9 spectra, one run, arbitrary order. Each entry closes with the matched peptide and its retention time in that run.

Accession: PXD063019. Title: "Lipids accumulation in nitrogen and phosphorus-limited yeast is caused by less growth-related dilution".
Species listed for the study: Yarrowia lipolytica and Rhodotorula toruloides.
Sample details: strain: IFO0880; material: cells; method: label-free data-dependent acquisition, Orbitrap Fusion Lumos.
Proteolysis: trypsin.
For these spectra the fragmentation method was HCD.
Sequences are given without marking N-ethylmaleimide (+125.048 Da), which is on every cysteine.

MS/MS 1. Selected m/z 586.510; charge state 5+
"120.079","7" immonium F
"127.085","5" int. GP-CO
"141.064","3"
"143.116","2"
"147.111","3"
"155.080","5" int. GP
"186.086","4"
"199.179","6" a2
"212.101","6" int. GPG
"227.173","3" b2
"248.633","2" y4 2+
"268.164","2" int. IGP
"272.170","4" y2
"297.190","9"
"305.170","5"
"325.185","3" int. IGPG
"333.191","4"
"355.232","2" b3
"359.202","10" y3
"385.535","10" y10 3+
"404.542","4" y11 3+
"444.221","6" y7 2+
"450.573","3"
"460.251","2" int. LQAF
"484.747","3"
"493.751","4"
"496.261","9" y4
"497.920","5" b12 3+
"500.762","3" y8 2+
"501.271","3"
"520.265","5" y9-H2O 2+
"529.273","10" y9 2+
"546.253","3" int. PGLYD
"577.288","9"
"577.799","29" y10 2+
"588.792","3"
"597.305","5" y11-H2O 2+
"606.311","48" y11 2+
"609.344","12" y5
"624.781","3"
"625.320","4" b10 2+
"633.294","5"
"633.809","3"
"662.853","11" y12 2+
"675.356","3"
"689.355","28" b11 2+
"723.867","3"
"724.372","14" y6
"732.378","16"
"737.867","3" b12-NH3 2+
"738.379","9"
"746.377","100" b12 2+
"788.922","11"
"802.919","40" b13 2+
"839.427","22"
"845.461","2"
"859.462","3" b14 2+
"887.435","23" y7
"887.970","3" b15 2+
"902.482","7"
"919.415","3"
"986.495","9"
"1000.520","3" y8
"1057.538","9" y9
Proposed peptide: LLQAFHRYGYQNLIGPGLYDIHSPR, 99%
Another precursor seems to contribute: GGAFTEYLWK, charge 2, m/z 586.29; its peaks: y1 at 147.111, b3 at 186.086, y2 at 333.191, y5 at 738.379, y6 at 839.427, y7 at 986.495
Retention time: 68.7 min

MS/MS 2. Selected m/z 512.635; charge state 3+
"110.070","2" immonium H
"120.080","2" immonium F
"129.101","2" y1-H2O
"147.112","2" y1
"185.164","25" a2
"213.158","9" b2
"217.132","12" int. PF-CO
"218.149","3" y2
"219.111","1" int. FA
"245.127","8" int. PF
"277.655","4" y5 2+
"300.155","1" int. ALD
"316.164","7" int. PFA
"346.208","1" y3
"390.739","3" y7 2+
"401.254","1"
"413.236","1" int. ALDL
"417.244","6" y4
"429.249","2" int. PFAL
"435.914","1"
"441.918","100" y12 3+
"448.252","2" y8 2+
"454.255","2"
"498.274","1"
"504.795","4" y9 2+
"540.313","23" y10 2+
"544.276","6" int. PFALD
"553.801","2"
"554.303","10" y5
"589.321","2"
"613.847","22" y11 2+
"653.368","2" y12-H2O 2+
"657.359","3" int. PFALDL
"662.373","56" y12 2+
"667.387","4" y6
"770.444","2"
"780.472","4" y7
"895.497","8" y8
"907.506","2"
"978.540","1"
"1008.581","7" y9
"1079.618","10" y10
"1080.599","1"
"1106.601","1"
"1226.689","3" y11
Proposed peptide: LVPFALDLLHAQAK, 99%
Retention time: 82.3 min

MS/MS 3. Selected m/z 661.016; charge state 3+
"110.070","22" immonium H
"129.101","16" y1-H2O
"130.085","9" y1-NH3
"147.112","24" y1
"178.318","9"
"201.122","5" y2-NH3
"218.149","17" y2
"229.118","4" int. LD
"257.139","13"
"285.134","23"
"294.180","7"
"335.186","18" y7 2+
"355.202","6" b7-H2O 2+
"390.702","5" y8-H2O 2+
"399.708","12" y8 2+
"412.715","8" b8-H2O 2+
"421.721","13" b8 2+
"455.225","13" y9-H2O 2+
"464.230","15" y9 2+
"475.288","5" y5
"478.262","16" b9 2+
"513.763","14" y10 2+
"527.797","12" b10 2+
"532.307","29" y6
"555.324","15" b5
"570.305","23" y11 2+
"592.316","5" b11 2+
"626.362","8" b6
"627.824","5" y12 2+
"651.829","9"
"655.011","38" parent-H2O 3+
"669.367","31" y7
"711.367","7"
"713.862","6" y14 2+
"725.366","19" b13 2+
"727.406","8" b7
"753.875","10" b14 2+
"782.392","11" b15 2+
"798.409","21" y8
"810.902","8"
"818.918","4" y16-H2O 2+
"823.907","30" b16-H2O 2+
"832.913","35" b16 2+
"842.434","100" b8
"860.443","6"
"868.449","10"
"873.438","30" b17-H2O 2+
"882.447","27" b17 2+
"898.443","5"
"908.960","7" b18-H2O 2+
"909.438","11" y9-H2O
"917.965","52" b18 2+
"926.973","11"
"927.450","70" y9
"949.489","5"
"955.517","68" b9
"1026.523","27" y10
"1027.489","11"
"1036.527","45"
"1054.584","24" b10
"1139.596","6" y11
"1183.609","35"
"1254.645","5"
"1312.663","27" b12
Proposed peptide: RLGLDATDLVEEHGGTVAK, 99%
Retention time: 53.7 min

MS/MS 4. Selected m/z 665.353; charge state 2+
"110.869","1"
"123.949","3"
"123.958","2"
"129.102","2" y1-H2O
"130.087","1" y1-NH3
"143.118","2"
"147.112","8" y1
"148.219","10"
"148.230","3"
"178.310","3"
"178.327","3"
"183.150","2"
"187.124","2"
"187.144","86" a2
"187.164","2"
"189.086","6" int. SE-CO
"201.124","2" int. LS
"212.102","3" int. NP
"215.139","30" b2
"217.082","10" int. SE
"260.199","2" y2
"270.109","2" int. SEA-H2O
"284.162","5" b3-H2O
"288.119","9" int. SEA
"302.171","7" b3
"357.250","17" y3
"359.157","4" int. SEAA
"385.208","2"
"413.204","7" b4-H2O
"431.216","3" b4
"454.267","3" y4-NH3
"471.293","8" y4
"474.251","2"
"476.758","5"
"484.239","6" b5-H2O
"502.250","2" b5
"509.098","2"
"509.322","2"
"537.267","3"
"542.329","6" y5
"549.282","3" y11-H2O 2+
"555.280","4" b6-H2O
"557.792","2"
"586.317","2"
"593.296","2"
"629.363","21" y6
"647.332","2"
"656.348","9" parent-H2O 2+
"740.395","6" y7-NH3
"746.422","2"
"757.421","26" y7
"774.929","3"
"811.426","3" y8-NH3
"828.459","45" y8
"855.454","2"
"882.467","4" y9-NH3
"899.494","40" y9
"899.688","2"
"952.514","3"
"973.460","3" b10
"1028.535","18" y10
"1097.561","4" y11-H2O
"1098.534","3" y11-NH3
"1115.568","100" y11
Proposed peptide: TLSEAAQSANPIK, 99%
Retention time: 39.9 min

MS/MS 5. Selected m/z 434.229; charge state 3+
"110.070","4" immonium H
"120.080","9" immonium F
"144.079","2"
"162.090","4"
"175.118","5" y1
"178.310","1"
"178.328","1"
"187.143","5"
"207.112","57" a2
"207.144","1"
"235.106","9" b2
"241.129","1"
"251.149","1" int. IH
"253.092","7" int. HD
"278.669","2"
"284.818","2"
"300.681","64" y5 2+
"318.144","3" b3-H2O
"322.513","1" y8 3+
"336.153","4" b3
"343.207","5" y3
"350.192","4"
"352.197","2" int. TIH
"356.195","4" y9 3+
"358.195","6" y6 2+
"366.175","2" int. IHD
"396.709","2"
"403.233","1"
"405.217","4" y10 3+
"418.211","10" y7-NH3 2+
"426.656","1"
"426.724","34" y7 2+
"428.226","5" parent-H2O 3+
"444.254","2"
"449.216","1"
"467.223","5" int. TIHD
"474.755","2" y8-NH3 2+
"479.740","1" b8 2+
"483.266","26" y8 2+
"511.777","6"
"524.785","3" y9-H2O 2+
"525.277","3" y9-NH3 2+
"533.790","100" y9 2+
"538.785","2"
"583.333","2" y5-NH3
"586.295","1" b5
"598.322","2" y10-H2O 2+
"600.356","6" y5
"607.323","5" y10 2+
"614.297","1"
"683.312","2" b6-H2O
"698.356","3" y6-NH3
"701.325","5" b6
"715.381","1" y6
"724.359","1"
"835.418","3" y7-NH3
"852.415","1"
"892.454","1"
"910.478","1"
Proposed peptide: SFTIHDTRPAR, 99%
Retention time: 24.5 min

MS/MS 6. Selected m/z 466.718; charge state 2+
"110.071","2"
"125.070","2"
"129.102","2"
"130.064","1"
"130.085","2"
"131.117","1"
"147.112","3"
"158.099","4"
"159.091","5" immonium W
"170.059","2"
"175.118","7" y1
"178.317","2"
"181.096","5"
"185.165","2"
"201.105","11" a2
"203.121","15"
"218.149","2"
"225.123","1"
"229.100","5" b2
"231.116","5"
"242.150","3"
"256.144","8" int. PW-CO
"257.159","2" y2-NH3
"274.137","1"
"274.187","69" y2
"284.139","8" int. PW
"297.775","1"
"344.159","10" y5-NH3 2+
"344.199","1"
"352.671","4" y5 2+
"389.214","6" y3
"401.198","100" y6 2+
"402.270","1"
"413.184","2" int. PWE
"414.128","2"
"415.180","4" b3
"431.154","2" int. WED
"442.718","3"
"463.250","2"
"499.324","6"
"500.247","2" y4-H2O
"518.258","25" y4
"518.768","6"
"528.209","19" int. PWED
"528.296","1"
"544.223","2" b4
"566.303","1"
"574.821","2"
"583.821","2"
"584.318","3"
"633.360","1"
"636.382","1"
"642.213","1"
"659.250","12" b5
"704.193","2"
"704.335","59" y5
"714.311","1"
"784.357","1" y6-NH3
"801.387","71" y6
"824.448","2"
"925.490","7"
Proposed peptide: MPWEDVR, 99%
Another precursor seems to contribute: MVLQTGMHPAALK, charge 3, m/z 466.25; its peaks: y1 at 147.112, b2 at 231.116, b3 at 344.199, y4 at 402.270, y5 at 499.324, y6 at 636.382, y8 at 824.448, y9 at 925.490
Retention time: 46.8 min

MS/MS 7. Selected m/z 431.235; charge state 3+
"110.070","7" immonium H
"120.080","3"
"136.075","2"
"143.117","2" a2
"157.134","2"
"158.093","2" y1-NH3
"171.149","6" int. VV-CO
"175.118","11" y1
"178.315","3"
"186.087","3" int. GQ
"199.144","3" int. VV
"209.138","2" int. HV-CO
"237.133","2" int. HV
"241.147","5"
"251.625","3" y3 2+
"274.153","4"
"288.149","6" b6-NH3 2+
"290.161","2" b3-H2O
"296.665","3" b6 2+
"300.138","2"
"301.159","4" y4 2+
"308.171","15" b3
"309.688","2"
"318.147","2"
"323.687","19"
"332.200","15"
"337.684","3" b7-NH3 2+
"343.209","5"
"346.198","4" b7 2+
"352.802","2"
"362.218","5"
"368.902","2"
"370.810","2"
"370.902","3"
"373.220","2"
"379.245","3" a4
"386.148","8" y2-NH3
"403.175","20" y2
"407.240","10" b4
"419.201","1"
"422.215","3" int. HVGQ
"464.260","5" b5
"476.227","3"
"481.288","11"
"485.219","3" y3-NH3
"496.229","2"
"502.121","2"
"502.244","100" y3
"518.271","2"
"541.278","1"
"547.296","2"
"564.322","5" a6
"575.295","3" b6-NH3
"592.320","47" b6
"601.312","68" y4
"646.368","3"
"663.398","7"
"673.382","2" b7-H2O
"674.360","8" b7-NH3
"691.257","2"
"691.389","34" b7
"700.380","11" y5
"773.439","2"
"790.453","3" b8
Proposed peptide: GLHVGQVVVCR, 99%
Retention time: 55.2 min

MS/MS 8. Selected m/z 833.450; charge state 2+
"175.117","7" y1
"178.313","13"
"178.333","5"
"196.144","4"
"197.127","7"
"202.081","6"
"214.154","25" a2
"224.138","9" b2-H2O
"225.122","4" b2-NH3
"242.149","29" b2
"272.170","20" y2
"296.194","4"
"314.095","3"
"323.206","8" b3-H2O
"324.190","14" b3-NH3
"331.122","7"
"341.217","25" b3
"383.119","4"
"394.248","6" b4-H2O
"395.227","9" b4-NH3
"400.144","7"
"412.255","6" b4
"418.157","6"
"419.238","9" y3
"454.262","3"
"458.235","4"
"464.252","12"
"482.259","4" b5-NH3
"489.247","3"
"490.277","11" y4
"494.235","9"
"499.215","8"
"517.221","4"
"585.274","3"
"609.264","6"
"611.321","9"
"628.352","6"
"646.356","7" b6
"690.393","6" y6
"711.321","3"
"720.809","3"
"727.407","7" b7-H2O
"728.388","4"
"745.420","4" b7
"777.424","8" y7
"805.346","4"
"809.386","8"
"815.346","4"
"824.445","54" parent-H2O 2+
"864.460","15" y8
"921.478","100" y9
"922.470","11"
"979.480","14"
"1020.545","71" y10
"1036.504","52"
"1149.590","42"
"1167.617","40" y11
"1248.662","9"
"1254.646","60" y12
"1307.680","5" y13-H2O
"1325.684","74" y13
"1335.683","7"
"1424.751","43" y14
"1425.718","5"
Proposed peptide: QLVASFVGSSSIAFPR, 99%
Retention time: 77.9 min

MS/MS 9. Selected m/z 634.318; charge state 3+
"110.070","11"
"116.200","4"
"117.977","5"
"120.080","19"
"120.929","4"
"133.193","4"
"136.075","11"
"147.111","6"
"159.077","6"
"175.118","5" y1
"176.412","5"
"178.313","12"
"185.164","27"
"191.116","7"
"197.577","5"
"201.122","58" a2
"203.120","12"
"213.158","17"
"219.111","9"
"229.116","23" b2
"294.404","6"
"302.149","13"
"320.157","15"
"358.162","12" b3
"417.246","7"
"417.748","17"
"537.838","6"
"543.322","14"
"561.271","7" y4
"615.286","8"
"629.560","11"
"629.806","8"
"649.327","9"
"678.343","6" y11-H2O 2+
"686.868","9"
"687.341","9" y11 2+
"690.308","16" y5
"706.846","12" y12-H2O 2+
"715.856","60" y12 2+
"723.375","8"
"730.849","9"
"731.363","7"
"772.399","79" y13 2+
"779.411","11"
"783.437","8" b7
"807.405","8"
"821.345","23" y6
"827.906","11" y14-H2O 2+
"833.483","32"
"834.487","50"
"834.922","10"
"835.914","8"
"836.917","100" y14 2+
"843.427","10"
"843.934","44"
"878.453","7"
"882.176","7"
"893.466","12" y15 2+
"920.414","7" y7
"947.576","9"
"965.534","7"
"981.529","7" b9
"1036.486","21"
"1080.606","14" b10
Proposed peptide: DLELGRVPTVMEEQER, 99%
Retention time: 64.2 min